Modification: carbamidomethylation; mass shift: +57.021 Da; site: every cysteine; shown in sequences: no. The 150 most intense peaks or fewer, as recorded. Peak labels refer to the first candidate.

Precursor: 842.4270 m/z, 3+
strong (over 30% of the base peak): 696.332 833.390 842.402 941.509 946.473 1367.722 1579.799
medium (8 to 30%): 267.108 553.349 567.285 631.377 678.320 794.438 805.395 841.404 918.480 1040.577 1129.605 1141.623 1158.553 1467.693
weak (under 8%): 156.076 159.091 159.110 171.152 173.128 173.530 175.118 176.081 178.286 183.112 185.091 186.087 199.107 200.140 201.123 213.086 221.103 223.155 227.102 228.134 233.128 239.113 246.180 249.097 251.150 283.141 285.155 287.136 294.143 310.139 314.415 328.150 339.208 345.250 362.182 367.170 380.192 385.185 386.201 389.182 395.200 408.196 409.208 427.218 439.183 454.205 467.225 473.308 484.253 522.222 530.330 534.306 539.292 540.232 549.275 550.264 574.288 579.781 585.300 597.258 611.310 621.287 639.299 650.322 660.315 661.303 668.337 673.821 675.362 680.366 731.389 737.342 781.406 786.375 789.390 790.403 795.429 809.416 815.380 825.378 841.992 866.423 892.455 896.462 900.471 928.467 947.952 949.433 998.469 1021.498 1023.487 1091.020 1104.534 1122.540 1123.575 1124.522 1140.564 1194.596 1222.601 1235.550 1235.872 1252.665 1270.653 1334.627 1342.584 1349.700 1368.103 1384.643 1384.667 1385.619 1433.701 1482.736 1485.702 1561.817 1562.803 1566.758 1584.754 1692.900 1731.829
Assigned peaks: 173.128 is y3++, 183.112 is int LS-H2O, 185.091 is int PD-CO, 186.087 is int GQ, 199.107 is int PE-CO, 200.140 is int QV-CO, 201.123 is int LS, 213.086 is int PD, 223.155 is int HI-CO, 227.102 is int PE, 228.134 is int QV, 239.113 is a2, 246.180 is y2, 249.097 is b2-H2O, 251.150 is int HI, 267.108 is b2, 285.155 is int GQV, 287.136 is int TGQ, 310.139 is int PDP, 328.150 is int PET, 345.250 is y3, 362.182 is b3-H2O, 367.170 is int TQH, 380.192 is b3, 386.201 is int TGQV, 408.196 is b7-H2O++, 427.218 is int PETV, 439.183 is int PDPE, 454.205 is int STQH, 467.225 is b4, 473.308 is y4, 530.330 is y5, 540.232 is int PDPET, 550.264 is b5-H2O, 574.288 is int PETVF, 579.781 is b10++, 631.377 is y6, 639.299 is int PDPETV, 668.337 is a6, 675.362 is y12-H2O++, 678.320 is b6-H2O, 696.332 is b6, 781.406 is y14-H2O++, 790.403 is y14++, 794.438 is y7, 805.395 is a7, 815.380 is b7-H2O, 833.390 is b7, 866.423 is b15++, 918.480 is a8, 928.467 is b8-H2O, 941.509 is y8, 946.473 is b8, 947.952 is b16++, 998.469 is b17++, 1040.577 is y9, 1091.020 is b19++, 1141.623 is y10, 1158.553 is b10, 1194.596 is y21++, 1252.665 is y11-H2O, 1270.653 is y11, 1349.700 is y12-H2O, 1367.722 is y12, 1384.643 is b12, 1467.693 is b13-H2O, 1482.736 is y13, 1485.702 is b13, 1566.758 is b14-H2O, 1579.799 is y14, 1584.754 is b14, 1692.900 is y15, 1731.829 is b15
Top hit: HELSTQHIPDPETVFYTGQVVK [almost certain]
Modifications: none
Monoisotopic mass: 2524.2598 Da
Explained intensity: 72%
Backbone bonds with an ion: 19 of 21
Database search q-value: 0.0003
Protein: Protein RRP5 homolog (Pdcd11, Q6NS46)
Residues: 572-593
Observed mass: 2524.259 Da

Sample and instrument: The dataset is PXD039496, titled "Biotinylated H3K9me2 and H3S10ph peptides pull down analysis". Species: Mus musculus. The sample: strain: EGFP-SSC cell line; material: spermatogonial stem cell lysate; time: 48 h differentiation co-culture; extract: biotin-streptavidin peptide pull-down, on-bead digest. Enzyme used for proteolysis: trypsin. The instrument was Orbitrap Fusion Lumos. The software merged each recognised isotope cluster into one peak at charge 1.